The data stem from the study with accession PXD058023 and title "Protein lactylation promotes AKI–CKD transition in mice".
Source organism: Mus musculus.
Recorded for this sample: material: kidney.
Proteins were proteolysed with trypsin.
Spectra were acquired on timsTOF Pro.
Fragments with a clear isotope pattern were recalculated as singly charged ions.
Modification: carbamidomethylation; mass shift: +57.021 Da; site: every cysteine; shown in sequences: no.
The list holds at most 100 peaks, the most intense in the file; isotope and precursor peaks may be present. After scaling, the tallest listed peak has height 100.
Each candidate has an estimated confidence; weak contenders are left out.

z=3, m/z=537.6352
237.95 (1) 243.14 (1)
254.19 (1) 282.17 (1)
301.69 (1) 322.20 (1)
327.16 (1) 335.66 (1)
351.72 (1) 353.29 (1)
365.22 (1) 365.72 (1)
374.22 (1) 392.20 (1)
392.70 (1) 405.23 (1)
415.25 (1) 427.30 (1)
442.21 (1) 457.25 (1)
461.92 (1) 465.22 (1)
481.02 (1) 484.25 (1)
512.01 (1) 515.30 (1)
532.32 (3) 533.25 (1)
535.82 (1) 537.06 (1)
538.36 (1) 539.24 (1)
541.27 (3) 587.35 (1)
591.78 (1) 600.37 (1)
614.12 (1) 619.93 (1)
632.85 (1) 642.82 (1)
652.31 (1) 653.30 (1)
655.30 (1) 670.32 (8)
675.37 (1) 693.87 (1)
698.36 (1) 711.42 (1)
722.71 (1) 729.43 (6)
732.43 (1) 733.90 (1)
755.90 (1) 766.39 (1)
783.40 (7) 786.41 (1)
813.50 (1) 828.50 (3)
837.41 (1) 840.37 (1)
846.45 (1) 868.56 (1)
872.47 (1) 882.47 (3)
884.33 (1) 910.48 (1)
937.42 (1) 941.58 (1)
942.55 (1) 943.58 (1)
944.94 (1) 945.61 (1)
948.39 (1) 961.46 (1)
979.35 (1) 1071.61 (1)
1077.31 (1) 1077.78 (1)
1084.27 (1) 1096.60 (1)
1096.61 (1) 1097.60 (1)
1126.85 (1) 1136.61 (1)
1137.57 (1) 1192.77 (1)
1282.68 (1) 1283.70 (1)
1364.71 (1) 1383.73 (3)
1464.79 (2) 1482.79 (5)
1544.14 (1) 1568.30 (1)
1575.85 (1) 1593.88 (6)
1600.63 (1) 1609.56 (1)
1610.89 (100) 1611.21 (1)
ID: KVTWK[hydroxyisobutyryl]VLEGHAEK 90%
Mods: hydroxyisobutyrylation on K5
Chemical formula: C74H119N19O21
Calculated monoisotopic mass: 1609.8828 Da
Backbone bonds with an ion: 11 of 12
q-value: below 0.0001
Species: Mus musculus
Order not fixed by the main ion series: A11-E12
Ion assignments:
- 335.66: y6^2+
- 365.22: b5^2+
- 392.20: y7^2+
- 484.25: y4
- 515.30: b4
- 535.82: b8^2+
- 541.27: y5
- 632.85: b10^2+
- 652.31: y6-18
- 653.30: y6-17
- 670.32: y6
- 711.42: b5-18
- 729.43: b5
- 766.39: y7-17
- 783.40: y7
- 828.50: b6
- 882.47: y8
- 941.58: b7
- 1096.60: y9
- 1097.60: y9 13C
- 1282.68: y10
- 1383.73: y11
- 1464.79: b12
- 1482.79: y12
- 1610.89: prec